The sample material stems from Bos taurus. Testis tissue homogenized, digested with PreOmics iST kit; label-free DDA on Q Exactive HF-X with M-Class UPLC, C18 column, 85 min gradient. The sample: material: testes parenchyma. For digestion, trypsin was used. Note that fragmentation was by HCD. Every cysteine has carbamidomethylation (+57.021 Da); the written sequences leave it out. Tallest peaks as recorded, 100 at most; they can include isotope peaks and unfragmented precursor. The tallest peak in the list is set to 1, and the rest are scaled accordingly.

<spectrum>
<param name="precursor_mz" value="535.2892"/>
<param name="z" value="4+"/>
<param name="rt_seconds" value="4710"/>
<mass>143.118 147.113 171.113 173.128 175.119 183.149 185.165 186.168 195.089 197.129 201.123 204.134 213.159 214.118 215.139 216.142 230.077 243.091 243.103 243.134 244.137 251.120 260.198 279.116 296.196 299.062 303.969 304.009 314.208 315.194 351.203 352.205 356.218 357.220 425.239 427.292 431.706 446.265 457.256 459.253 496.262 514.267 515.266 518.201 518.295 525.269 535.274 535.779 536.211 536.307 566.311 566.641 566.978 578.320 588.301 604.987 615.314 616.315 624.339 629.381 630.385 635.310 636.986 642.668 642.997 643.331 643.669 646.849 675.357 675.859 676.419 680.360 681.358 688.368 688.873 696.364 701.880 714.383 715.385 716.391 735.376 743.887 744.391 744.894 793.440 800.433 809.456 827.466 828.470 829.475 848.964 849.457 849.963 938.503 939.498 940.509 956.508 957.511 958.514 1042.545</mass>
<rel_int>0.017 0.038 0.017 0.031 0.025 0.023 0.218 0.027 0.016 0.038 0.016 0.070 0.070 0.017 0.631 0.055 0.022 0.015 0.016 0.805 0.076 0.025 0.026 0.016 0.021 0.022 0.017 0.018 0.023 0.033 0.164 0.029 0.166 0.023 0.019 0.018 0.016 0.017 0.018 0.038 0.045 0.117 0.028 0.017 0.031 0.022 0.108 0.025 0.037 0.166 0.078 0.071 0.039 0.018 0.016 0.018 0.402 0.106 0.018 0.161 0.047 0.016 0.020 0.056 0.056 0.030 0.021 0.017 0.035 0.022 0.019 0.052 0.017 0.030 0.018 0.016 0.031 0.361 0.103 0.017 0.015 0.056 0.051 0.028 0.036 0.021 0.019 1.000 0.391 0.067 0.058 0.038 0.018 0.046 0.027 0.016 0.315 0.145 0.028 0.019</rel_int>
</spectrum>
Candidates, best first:
  VINDPIHGHIEFHPLLMR, 99%
Chemical formula: C98H152N28O24S | Monoisotopic mass: 2137.1255 Da | Precursor mass error: +1.0 ppm | Bonds covered: 12 of 17 | Protein: Deoxynucleoside triphosphate triphosphohydrolase SAMHD1 (SAMHD1, Q0VCA5) | Residues: 105-122
Annotated peaks: 175.119 = y(1), 185.165 = a(2), 186.168 = a(2) M+1, 213.159 = b(2), 315.194 = y(5)^2, 457.256 = y(7)^2, 496.262 = y(12)^3, 566.311 = y(14)^3, 566.641 = y(14)^3 M+1, 566.978 = y(14)^3 M+2, 578.320 = y(9)^2, 629.381 = y(5), 630.385 = y(5) M+1, 642.668 = y(16)^3, 642.997 = y(16)^3 M+1, 643.331 = y(16)^3 M+2, 643.669 = y(16)^3 M+3, 646.849 = y(10)^2, 675.357 = y(11)^2, 675.859 = y(11)^2 M+1, 680.360 = y(17)^3, 735.376 = y(12)-NH3^2, 743.887 = y(12)^2, 744.391 = y(12)^2 M+1, 744.894 = y(12)^2 M+2, 800.433 = y(13)^2, 848.964 = y(14)^2, 1042.545 = y(8)
Another precursor seems to contribute: IELVTYFGK (2+, m/z 535.30): 147.113 = y(1), 204.134 = y(2), 243.134 = b(2), 351.203 = y(3), 356.218 = b(3), 514.267 = y(4), 615.314 = y(5), 714.383 = y(6), 827.466 = y(7), 956.508 = y(8)